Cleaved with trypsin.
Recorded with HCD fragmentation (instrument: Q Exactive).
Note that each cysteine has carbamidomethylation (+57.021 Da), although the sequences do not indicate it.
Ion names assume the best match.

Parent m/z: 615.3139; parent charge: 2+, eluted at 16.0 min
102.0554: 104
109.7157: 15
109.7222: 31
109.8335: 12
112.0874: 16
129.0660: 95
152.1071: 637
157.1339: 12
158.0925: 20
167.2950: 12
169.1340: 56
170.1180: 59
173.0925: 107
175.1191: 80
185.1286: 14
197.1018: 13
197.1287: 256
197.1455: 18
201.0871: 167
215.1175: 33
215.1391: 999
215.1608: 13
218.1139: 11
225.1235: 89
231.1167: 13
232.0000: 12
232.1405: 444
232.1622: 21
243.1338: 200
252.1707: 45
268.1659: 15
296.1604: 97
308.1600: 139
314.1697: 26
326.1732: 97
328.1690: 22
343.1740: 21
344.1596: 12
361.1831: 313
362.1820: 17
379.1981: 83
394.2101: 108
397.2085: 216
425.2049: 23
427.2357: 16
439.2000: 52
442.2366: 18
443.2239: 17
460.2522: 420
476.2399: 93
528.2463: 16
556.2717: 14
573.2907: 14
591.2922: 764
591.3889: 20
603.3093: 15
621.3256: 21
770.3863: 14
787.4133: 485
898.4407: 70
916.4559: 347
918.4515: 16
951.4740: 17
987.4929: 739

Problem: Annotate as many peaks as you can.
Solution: 175.1191 = y1+ | 232.1405 = y2+ | 361.1831 = y3+ | 460.2522 = y4+ | 591.2922 = y5+ | 787.4133 = y6+ | 394.2101 = y6++ | 916.4559 = y7+ | 987.4929 = y8+ | 243.1338 = b2+ | 314.1697 = b3+ | 158.0925 = y1-NH3+ | 343.1740 = y3-H2O+ | 344.1596 = y3-NH3+ | 442.2366 = y4-H2O+ | 443.2239 = y4-NH3+ | 898.4407 = y7-H2O+ | 225.1235 = b2-H2O+ | 296.1604 = b3-H2O+ | 425.2049 = b4-H2O+ | 621.3256 = b5-H2O+ | 102.0554 = a1+ | 215.1391 = a2+ | 157.1339 = IA-CO internal | 173.0925 = AE-CO internal | 185.1286 = IA internal | 201.0871 = AE internal | 231.1167 = MV internal | 308.1600 = EK[Crotonyl]-H2O internal | 326.1732 = EK[Crotonyl] internal | 328.1690 = K[Crotonyl]M internal | 379.1981 = AEK[Crotonyl]-H2O internal | 397.2085 = AEK[Crotonyl] internal | 427.2357 = K[Crotonyl]MV internal | 528.2463 = AEK[Crotonyl]M internal | 112.0874 = immonium R-NH3

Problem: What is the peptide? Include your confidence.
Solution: EIAEK[Crotonyl]MVEGR
Certainty: secure, 99%
Could also be: none close

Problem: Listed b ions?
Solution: b2 and b3.

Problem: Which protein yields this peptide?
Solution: Elongation factor Ts (tsf, P0A6P3), residues 210 to 219.

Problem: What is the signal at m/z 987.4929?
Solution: You are looking at y8+ at m/z 987.4929, which corresponds to the last 8 residues (AEKMVEGR), charge 1+.

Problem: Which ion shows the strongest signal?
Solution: m/z 215.1391 = a2+; the first 2 residues (EI), charge 1+, minus CO.